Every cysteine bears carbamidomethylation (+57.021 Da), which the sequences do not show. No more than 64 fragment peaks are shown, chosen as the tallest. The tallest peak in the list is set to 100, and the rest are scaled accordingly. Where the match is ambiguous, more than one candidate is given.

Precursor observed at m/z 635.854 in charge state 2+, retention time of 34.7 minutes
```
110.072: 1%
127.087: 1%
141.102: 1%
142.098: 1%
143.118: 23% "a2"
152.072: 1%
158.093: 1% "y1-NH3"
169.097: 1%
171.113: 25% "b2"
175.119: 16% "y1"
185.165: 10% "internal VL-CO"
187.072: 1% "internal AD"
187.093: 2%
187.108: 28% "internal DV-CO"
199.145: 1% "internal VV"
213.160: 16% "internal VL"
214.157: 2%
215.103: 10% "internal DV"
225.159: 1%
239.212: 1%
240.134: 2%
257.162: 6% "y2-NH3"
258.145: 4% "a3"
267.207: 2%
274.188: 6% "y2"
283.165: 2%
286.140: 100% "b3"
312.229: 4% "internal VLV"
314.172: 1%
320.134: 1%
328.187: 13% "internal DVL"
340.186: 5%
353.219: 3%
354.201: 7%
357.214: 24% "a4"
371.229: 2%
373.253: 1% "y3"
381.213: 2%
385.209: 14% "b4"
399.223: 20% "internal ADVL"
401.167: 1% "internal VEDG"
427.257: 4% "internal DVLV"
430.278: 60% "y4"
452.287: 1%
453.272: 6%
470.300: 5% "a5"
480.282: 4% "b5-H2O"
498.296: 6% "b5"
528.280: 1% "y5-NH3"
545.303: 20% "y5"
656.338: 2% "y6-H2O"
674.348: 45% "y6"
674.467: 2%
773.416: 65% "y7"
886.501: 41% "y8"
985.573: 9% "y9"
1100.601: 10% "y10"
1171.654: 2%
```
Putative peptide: VADVLVEDGVVR
Chance of being right: 99%
Modifications: none
Calculated mass: 1269.6929 Da
Neutral mass: 1269.693 Da
Order not shown by the fragments: V1-A2

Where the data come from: The sample was obtained from Homo sapiens. Precursors were fragmented using HCD.